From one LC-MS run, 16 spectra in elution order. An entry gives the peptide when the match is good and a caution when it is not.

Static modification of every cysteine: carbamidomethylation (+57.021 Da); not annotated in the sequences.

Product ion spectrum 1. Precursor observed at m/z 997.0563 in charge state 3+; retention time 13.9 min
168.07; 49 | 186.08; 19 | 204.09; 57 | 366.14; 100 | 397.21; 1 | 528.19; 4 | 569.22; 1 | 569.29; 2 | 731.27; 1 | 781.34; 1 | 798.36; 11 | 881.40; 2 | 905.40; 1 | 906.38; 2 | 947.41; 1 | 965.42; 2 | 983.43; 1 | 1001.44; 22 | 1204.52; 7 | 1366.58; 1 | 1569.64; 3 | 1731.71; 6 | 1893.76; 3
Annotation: 168.07 (ox HexNAc-2H2O); 186.08 (ox HexNAc-H2O); 204.09 (ox HexNAc); 366.14 (ox HexHexNAc); 397.21 (y(3)); 528.19 (ox Hex2HexNAc); 569.29 (y(5)); 798.36 (Y0); 1001.44 (Y1); 1204.52 (Y2); 1366.58 (Y3)
Best candidate: N[Glycan:HexNAc6Hex6]DTASYK, high
Elemental formula: C117H189N15O74
Observed mass: 2988.147 Da

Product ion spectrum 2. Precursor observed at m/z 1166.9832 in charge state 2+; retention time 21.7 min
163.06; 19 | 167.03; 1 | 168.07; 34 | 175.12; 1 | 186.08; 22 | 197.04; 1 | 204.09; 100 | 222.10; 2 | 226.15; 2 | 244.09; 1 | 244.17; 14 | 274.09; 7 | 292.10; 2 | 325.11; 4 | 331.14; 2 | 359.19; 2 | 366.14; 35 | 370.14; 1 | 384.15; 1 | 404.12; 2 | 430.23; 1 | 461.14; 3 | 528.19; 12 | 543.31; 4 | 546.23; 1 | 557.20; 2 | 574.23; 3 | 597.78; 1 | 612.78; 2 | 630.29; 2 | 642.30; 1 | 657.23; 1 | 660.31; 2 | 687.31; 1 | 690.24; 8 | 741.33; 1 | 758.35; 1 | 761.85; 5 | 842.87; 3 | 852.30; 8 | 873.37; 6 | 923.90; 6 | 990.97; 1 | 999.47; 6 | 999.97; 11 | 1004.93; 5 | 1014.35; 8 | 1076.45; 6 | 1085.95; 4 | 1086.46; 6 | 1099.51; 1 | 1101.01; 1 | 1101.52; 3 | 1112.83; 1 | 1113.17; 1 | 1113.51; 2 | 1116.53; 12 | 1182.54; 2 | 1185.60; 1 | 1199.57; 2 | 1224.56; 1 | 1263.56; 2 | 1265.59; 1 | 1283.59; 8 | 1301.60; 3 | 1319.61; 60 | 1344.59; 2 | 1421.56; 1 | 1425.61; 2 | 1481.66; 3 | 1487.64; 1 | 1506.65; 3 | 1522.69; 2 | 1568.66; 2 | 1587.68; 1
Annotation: 168.07 (ox HexNAc-2H2O); 186.08 (ox HexNAc-H2O); 204.09 (ox HexNAc); 226.15 (y(2)-18); 244.09 (b(2)); 244.17 (y(2)); 331.14 (internal CGI); 359.19 (y(3)); 366.14 (ox HexHexNAc); 404.12 (b(3)); 430.23 (y(4)); 461.14 (b(4)); 528.19 (ox Hex2HexNAc); 543.31 (y(5)); 546.23 (a(5)); 557.20 (b(5)-17); 574.23 (b(5)); 660.31 (Y1(2+)); 687.31 (b(6)); 758.35 (b(7)); 761.85 (Y2(2+)); 842.87 (Y3(2+)); 873.37 (b(8)); 923.90 (Y4(2+)); 1004.93 (Y5(2+)); 1116.53 (Y0); 1319.61 (Y1); 1522.69 (Y2)
Best candidate: NECGILADPK plus an N-glycan near 1216 Da; its composition is open, high
Observed mass: 2331.952 Da

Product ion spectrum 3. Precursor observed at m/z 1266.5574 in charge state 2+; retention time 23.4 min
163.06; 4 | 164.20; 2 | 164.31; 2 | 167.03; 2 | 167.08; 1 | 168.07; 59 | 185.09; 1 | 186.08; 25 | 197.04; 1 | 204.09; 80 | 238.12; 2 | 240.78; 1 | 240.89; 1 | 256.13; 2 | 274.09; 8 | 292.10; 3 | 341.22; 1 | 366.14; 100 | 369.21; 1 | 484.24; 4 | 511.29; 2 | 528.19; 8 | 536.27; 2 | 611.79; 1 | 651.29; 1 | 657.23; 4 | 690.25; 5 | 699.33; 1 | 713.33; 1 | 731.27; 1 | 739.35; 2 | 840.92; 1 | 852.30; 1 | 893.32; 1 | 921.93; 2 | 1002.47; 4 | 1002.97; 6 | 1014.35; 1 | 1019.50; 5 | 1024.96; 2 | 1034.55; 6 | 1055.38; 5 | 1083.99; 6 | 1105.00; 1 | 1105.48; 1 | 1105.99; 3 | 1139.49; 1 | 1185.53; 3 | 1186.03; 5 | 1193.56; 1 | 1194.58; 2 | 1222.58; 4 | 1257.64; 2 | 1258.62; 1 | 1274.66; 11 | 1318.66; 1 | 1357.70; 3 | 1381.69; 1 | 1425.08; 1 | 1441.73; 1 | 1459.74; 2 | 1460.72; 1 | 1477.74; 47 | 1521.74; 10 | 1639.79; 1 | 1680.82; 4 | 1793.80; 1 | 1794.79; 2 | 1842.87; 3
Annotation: 167.08 (internal PS-18); 168.07 (ox HexNAc-2H2O); 185.09 (internal PS); 186.08 (ox HexNAc-H2O); 204.09 (ox HexNAc); 238.12 (internal PSA-18); 256.13 (internal PSA); 366.14 (ox HexHexNAc); 369.21 (internal AIPS); 484.24 (internal PSALD); 511.29 (b(6)); 528.19 (ox Hex2HexNAc); 536.27 (y(5)); 651.29 (y(6)); 840.92 (Y2(2+)); 921.93 (Y3(2+)); 1002.47 (y(10)-17); 1002.97 (Y4(2+)); 1019.50 (y(10)); 1083.99 (Y5(2+)); 1274.66 (Y0); 1477.74 (Y1); 1680.82 (Y2); 1842.87 (Y3)
Best candidate: AAIPSALDTNSSK plus an N-glycan near 1257 Da; its composition is open, high
Observed mass: 2531.100 Da

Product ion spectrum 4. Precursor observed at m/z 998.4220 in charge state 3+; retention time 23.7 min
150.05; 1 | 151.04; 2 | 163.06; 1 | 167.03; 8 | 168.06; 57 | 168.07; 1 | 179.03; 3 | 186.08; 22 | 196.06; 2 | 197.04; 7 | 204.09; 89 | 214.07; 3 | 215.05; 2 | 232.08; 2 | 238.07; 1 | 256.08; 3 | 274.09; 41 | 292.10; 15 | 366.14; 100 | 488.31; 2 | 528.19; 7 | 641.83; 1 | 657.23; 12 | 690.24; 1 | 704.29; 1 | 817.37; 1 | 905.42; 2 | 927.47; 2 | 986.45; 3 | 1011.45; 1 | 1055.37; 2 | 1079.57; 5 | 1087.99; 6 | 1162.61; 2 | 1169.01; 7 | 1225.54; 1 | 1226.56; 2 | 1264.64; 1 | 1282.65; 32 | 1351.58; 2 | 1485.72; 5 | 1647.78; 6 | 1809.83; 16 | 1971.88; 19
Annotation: nothing assigned
Best candidate: none found
Observed mass: 2992.244 Da

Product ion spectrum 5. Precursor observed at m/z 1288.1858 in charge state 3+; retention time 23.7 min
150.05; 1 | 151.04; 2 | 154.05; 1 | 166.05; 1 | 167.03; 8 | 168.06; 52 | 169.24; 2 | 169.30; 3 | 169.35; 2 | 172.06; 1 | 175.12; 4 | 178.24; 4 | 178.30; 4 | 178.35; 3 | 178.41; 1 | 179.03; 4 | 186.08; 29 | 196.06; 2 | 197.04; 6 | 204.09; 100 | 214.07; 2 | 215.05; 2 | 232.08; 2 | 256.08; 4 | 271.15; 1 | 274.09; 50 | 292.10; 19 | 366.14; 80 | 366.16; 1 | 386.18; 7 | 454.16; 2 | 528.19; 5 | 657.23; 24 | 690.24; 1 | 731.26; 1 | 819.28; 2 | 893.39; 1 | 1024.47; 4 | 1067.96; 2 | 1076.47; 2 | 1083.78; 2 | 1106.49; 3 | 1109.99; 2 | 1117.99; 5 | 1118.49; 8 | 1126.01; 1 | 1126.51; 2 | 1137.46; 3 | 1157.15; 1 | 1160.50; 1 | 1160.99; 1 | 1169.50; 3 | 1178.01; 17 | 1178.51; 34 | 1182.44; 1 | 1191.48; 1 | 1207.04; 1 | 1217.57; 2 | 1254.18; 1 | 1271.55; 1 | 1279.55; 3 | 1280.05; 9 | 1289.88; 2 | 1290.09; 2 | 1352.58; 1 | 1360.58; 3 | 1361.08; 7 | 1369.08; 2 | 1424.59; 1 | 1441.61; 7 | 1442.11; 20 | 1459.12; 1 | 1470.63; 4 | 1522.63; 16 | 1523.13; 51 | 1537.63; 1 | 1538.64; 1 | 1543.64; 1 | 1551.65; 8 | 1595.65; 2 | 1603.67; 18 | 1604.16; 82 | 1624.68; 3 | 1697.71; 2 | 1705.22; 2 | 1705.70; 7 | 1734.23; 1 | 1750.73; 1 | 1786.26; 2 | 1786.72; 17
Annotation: 168.06 (ox HexNAc-2H2O); 175.12 (y(1)); 186.08 (ox HexNAc-H2O); 204.09 (ox HexNAc); 271.15 (b(2)); 274.09 (ox NeuAc-H2O); 292.10 (ox NeuAc); 366.14 (ox HexHexNAc); 386.18 (b(3)); 528.19 (ox Hex2HexNAc); 657.23 (ox HexHexNAcNeuAc); 1076.47 (Y0(2+)); 1178.01 (Y1(2+)); 1178.51 (Y1(2+) M+1); 1182.44 (b(10)); 1279.55 (Y2(2+)); 1280.05 (Y2(2+) M+1); 1360.58 (Y3(2+)); 1361.08 (Y3(2+) M+1); 1441.61 (Y4(2+)); 1442.11 (Y4(2+) M+1); 1522.63 (Y5(2+)); 1523.13 (Y5(2+) M+1); 1537.63 (b(13)); 1538.64 (b(13) M+1); 1705.70 (b(15))
Best candidate: RNDAGSYECEIQNPASAN[Glycan:HexNAc3Hex5NeuAc1]R, high
Elemental formula: C150H240N34O82S
Observed mass: 3861.536 Da

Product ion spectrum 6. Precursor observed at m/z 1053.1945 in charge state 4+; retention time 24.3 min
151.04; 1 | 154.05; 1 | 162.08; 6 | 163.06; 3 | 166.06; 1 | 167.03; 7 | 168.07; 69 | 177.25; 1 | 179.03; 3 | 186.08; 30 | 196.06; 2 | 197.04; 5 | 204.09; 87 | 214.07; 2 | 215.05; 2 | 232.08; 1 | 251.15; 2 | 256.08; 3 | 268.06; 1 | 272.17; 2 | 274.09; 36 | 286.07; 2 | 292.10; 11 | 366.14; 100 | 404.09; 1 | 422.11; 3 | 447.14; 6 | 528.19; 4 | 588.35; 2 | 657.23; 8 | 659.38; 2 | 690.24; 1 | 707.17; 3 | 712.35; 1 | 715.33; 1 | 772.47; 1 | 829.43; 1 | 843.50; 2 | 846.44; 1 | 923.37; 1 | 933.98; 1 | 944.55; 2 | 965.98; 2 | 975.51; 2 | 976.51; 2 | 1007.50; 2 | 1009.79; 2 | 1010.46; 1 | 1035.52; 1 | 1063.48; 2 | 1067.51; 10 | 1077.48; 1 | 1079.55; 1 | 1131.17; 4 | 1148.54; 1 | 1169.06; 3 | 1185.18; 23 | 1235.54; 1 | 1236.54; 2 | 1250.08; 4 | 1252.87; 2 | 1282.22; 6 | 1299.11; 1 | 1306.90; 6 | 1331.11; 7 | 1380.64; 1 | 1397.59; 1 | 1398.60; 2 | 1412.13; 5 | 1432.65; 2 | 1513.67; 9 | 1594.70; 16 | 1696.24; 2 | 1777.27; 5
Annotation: 168.07 (ox HexNAc-2H2O); 186.08 (ox HexNAc-H2O); 204.09 (ox HexNAc); 251.15 (b(2)); 272.17 (y(2)); 274.09 (ox NeuAc-H2O); 292.10 (ox NeuAc); 366.14 (ox HexHexNAc); 528.19 (ox Hex2HexNAc); 588.35 (y(5)); 657.23 (ox HexHexNAcNeuAc); 659.38 (y(6)); 772.47 (y(7)); 843.50 (y(8)); 944.55 (y(9)); 965.98 (Y0(2+)); 1067.51 (Y1(2+)); 1169.06 (Y2(2+)); 1250.08 (Y3(2+)); 1331.11 (Y4(2+)); 1412.13 (Y5(2+)); 1513.67 (b(14)-18)
Best candidate: IHM[Oxidation]DCSN[Glycan:HexNAc5Hex6NeuAc1]LTALATSKPR, high
Elemental formula: C166H277N31O90S2
Observed mass: 4208.749 Da

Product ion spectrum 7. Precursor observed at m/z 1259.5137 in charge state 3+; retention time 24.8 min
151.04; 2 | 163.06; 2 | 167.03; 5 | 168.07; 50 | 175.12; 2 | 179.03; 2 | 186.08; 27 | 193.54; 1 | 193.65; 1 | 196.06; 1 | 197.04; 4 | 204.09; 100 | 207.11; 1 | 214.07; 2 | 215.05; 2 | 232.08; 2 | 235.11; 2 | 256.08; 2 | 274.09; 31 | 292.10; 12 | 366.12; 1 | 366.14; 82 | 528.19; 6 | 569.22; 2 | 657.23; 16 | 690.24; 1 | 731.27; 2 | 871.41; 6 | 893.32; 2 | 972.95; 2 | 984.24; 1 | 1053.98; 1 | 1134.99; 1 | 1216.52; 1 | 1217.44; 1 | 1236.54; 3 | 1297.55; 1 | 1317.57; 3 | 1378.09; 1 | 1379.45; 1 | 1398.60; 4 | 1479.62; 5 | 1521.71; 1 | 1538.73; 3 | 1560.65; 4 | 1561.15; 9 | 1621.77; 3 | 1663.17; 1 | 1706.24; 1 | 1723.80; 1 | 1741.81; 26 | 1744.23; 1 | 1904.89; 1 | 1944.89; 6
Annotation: nothing assigned
Best candidate: unknown
Observed mass: 3775.519 Da

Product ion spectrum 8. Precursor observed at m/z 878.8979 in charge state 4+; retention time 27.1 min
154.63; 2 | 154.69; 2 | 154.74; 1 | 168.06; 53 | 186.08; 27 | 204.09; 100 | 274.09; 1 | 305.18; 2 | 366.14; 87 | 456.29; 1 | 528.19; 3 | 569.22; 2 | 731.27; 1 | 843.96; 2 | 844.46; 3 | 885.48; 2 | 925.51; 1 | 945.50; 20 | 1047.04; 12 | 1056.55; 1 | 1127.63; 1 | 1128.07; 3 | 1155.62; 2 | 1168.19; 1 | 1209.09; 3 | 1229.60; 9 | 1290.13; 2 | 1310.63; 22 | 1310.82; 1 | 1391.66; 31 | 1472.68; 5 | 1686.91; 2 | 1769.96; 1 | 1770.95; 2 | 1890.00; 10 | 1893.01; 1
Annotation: 168.06 (ox HexNAc-2H2O); 186.08 (ox HexNAc-H2O); 204.09 (ox HexNAc); 305.18 (y(3)); 366.14 (ox HexHexNAc); 456.29 (b(4)); 528.19 (ox Hex2HexNAc); 843.96 (Y0(2+)); 844.46 (y(8)-17); 925.51 (b(9)); 945.50 (Y1(2+)); 1047.04 (Y2(2+)); 1056.55 (b(10)); 1127.63 (a(11)); 1128.07 (Y3(2+)); 1155.62 (b(11)); 1209.09 (Y4(2+)); 1290.13 (Y5(2+)); 1686.91 (Y0); 1890.00 (Y1)
Best candidate: VTVRPGESVMVN[Glycan:HexNAc5Hex5]ISAK, high
Elemental formula: C142H242N26O73S
Observed mass: 3511.562 Da

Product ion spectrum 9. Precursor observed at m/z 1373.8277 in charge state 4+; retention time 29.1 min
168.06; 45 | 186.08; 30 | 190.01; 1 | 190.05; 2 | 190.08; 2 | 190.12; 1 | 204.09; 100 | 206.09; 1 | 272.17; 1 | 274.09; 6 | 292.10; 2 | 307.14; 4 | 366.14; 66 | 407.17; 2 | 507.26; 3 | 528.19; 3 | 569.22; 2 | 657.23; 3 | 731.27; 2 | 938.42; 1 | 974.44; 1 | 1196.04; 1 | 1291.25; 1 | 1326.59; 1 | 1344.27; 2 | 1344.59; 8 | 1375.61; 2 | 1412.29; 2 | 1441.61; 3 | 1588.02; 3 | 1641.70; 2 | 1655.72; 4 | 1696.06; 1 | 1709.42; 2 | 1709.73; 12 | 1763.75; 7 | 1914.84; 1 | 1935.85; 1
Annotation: nothing assigned
Best candidate: unassigned
Observed mass: 5491.282 Da

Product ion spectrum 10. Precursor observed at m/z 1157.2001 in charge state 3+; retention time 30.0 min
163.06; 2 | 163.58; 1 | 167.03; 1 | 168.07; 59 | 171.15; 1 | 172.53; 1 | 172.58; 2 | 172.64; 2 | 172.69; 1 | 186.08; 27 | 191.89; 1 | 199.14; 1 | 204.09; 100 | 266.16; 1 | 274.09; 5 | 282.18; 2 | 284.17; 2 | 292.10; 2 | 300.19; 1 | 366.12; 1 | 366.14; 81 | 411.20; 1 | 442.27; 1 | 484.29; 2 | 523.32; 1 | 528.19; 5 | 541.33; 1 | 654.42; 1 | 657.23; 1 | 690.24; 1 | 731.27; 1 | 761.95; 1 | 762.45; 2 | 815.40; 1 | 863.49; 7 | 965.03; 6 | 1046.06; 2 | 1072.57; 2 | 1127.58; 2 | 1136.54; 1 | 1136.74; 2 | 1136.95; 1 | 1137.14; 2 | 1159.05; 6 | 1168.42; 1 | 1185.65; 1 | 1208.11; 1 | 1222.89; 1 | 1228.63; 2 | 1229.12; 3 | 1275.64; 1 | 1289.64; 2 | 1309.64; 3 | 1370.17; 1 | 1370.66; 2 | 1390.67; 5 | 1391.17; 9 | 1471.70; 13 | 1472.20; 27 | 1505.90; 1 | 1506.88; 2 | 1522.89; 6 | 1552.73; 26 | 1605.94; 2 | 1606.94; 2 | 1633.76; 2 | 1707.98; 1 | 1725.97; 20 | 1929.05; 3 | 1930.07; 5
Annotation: 168.07 (ox HexNAc-2H2O); 171.15 (a(2)); 186.08 (ox HexNAc-H2O); 199.14 (b(2)); 204.09 (ox HexNAc); 266.16 (y(2)-18); 282.18 (b(3)-18); 284.17 (y(2)); 300.19 (b(3)); 366.14 (ox HexHexNAc); 484.29 (y(4)); 523.32 (b(6)-18); 528.19 (ox Hex2HexNAc); 541.33 (b(6)); 654.42 (b(7)); 761.95 (Y0(2+)); 762.45 (Y0(2+) M+1); 863.49 (Y1(2+)); 965.03 (Y2(2+)); 1046.06 (Y3(2+)); 1208.11 (Y5(2+)); 1522.89 (Y0); 1725.97 (Y1); 1929.05 (Y2); 1930.07 (Y2 M+1)
Best candidate: VVTVAALGTNISIHK with an N-glycan of about 1947 Da, composition not settled, high
Observed mass: 3468.578 Da

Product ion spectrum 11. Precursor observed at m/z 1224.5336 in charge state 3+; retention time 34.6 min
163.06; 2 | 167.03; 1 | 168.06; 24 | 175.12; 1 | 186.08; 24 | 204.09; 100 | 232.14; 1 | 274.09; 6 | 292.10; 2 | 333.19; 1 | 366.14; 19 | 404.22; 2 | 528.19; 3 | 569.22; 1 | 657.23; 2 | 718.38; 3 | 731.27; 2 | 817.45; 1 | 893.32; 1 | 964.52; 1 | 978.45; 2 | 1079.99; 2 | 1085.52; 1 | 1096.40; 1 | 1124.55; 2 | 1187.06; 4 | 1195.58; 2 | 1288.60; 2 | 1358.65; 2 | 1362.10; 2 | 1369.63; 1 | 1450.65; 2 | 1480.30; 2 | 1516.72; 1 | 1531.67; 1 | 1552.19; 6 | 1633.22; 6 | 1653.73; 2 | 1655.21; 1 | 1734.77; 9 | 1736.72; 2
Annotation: 168.06 (ox HexNAc-2H2O); 175.12 (y(1)); 186.08 (ox HexNAc-H2O); 204.09 (ox HexNAc); 232.14 (y(2)); 333.19 (y(3)); 366.14 (ox HexHexNAc); 404.22 (y(4)); 528.19 (ox Hex2HexNAc); 718.38 (y(7)); 817.45 (y(8)); 964.52 (y(9)); 978.45 (y(18)(2+)); 1085.52 (Y0(2+)); 1124.55 (y(10)); 1187.06 (Y1(2+)); 1195.58 (y(11)); 1288.60 (Y2(2+)); 1358.65 (y(12)); 1369.63 (Y3(2+)); 1450.65 (Y4(2+)); 1516.72 (y(14)); 1531.67 (Y5(2+)); 1653.73 (b(15))
Best candidate: ITPNNNGTYACFVSNLATGR carrying about 1502 Da of N-glycan of unsettled composition, high
Observed mass: 3670.579 Da

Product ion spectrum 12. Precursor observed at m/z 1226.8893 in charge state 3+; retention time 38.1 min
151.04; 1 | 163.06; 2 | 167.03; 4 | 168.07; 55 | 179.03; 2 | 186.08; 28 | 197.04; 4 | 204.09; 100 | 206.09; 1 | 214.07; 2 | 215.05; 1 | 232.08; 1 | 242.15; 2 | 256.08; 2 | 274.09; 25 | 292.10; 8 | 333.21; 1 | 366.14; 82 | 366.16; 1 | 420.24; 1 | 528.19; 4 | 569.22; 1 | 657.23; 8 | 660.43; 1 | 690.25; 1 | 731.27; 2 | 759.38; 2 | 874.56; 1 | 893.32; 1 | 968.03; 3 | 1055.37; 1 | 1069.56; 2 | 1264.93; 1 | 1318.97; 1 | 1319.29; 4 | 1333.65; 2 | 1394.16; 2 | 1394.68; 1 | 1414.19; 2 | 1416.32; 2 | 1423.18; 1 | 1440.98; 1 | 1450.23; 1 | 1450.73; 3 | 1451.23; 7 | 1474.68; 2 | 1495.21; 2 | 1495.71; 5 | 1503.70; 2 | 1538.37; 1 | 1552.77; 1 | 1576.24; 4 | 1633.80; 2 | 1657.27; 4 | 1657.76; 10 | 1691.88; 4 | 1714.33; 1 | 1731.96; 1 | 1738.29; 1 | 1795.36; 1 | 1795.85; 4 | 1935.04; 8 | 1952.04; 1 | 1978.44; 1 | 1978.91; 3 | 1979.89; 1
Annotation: 168.07 (ox HexNAc-2H2O); 186.08 (ox HexNAc-H2O); 204.09 (ox HexNAc); 242.15 (b(2)); 333.21 (y(3)); 366.14 (ox HexHexNAc); 528.19 (ox Hex2HexNAc); 660.43 (y(6)); 874.56 (y(8)); 968.03 (Y1(2+)); 1069.56 (Y2(2+)); 1731.96 (Y0); 1935.04 (Y1)
Best candidate: LQLSNGNMTLTLLSVK plus an N-glycan near 1947 Da; its composition is open, high
Observed mass: 3677.646 Da

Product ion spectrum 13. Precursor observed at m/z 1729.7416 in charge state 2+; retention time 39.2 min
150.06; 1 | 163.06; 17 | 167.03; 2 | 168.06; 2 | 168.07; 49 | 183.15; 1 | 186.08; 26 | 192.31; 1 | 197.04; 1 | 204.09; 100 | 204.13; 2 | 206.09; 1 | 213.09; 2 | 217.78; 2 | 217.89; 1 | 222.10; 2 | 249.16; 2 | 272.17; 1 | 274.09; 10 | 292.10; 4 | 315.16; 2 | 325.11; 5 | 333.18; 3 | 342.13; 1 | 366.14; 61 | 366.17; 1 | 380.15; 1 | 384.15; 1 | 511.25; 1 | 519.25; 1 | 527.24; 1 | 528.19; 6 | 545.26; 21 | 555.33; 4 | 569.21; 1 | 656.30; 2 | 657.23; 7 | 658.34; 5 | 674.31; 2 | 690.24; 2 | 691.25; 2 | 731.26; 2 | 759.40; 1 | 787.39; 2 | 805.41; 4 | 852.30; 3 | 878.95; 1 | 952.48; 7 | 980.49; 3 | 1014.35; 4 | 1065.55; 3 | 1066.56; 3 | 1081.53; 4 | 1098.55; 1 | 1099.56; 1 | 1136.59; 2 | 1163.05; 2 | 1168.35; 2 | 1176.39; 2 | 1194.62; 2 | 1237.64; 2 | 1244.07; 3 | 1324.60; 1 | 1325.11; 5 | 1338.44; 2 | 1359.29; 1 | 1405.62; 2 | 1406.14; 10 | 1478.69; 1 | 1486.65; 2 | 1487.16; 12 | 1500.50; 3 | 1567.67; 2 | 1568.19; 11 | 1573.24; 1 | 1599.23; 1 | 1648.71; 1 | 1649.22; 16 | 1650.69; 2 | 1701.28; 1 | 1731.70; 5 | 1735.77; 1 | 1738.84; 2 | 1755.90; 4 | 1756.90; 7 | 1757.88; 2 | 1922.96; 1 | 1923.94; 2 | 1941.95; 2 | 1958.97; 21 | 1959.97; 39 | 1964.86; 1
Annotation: 168.07 (ox HexNAc-2H2O); 186.08 (ox HexNAc-H2O); 204.09 (ox HexNAc); 204.13 (y(2)); 213.09 (internal PD); 249.16 (a(2)); 315.16 (y(3)-18); 333.18 (y(3)); 342.13 (internal PDE); 366.14 (ox HexHexNAc); 519.25 (b(5)); 527.24 (y(5)-18); 528.19 (ox Hex2HexNAc); 545.26 (y(5)); 658.34 (y(6)); 674.31 (b(7)-17); 787.39 (b(8)-17); 805.41 (y(7)); 952.48 (y(8)); 1065.55 (y(9)); 1066.56 (y(9) M+1); 1081.53 (b(10)-17); 1098.55 (b(10)); 1136.59 (y(10)); 1194.62 (b(11)-17); 1237.64 (y(11)); 1324.60 (Y5(2+)); 1755.90 (Y0); 1756.90 (Y0 M+1); 1958.97 (Y1); 1959.97 (Y1 M+1)
Best candidate: YLGNATAIFFLPDEGK with an N-glycan of about 1703 Da, composition not settled, high
Observed mass: 3457.469 Da

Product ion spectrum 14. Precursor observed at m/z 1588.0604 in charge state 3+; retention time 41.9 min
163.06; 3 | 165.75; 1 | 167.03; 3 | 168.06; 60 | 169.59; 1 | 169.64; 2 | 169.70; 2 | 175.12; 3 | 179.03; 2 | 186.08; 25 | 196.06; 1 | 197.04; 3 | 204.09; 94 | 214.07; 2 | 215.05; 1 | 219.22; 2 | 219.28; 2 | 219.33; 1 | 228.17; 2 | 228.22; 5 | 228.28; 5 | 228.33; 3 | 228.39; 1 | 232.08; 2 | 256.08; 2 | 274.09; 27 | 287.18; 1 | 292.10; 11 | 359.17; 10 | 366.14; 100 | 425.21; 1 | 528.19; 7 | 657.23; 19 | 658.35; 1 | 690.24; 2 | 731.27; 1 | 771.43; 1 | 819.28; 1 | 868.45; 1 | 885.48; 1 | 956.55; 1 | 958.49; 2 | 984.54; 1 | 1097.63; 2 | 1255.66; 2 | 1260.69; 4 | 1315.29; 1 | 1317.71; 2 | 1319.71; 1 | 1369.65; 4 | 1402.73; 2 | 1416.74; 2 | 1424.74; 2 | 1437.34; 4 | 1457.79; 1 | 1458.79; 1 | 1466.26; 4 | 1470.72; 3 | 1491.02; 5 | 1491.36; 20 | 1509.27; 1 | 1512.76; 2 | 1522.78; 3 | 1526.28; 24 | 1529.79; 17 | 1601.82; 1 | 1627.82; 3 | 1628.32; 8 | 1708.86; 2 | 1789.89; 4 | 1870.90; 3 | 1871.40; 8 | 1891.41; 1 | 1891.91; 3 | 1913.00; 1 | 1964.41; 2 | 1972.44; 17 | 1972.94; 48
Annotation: 168.06 (ox HexNAc-2H2O); 175.12 (y(1)); 186.08 (ox HexNAc-H2O); 204.09 (ox HexNAc); 274.09 (ox NeuAc-H2O); 292.10 (ox NeuAc); 359.17 (b(3)); 366.14 (ox HexHexNAc); 425.21 (y(3)); 528.19 (ox Hex2HexNAc); 657.23 (ox HexHexNAcNeuAc); 658.35 (b(6)); 771.43 (b(7)); 868.45 (b(8)-17); 885.48 (b(8)); 956.55 (a(9)); 984.54 (b(9)); 1097.63 (b(10)); 1260.69 (b(11)); 1317.71 (b(12)); 1319.71 (y(12)); 1424.74 (Y0(2+)); 1512.76 (b(14)-17); 1526.28 (Y1(2+)); 1529.79 (b(14)); 1627.82 (Y2(2+)); 1628.32 (Y2(2+) M+1); 1708.86 (Y3(2+)); 1789.89 (Y4(2+)); 1870.90 (Y5(2+)); 1871.40 (Y5(2+) M+1)
Best candidate: RSDSVILNVLYGPDAPTISPLN[Glycan:HexNAc4Hex5NeuAc1]TSYR, high
Elemental formula: C199H321N39O94
Observed mass: 4761.159 Da

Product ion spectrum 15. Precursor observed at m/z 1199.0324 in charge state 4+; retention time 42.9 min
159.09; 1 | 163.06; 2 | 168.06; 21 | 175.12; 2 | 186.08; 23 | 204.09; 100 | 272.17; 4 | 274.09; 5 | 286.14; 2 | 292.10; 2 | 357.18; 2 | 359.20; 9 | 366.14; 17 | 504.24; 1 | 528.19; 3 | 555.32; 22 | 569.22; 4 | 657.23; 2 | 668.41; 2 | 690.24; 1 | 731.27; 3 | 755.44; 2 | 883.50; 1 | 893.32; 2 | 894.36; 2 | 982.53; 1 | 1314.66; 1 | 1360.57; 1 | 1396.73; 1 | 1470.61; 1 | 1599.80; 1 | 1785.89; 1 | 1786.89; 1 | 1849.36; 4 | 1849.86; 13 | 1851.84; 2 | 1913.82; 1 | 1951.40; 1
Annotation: nothing assigned
Best candidate: no peptide assigned
Observed mass: 4792.100 Da

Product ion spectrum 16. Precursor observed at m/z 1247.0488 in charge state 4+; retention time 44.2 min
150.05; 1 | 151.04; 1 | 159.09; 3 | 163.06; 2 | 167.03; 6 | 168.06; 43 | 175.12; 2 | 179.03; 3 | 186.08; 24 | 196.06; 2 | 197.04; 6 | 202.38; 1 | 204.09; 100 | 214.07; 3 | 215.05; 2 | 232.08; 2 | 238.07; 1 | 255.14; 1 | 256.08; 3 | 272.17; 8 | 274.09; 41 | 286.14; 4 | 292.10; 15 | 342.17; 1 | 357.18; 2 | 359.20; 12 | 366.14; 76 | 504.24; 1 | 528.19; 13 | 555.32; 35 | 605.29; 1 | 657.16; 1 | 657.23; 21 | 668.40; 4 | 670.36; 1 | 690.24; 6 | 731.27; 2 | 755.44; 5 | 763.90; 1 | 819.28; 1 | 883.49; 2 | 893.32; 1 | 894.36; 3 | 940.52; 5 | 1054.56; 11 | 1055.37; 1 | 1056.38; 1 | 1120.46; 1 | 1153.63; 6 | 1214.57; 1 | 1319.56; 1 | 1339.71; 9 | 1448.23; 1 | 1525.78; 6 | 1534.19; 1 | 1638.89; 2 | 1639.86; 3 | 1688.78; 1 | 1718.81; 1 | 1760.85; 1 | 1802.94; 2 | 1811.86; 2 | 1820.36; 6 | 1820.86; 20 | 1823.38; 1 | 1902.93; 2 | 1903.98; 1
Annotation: 159.09 (imm. W); 168.06 (ox HexNAc-2H2O); 175.12 (y(1)); 186.08 (ox HexNAc-H2O); 204.09 (ox HexNAc); 255.14 (y(2)-17); 272.17 (y(2)); 274.09 (ox NeuAc-H2O); 286.14 (b(3)); 292.10 (ox NeuAc); 342.17 (y(3)-17); 357.18 (b(4)); 359.20 (y(3)); 366.14 (ox HexHexNAc); 504.24 (b(5)); 528.19 (ox Hex2HexNAc); 555.32 (y(5)); 605.29 (b(6)); 657.23 (ox HexHexNAcNeuAc); 668.40 (y(6)); 670.36 (y(12)(2+)); 755.44 (y(7)); 883.49 (y(8)); 894.36 (b(8)); 940.52 (y(9)); 1054.56 (y(10)); 1120.46 (b(10)); 1153.63 (y(11)); 1319.56 (b(12)); 1339.71 (y(12)); 1525.78 (y(13)); 1718.81 (Y0(2+)); 1820.36 (Y1(2+)); 1820.86 (Y1(2+) M+1)
Best candidate: DAVAFTCEPEAQN[Glycan:HexNAc3Hex4NeuAc1]TTYLWWVNGQSLPVSPR, high
Elemental formula: C213H322N44O91S
Observed mass: 4984.166 Da

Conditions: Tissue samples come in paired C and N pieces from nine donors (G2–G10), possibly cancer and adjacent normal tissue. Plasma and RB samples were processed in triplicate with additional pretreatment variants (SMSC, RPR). Digestion: trypsin. How were the ions fragmented? By HCD.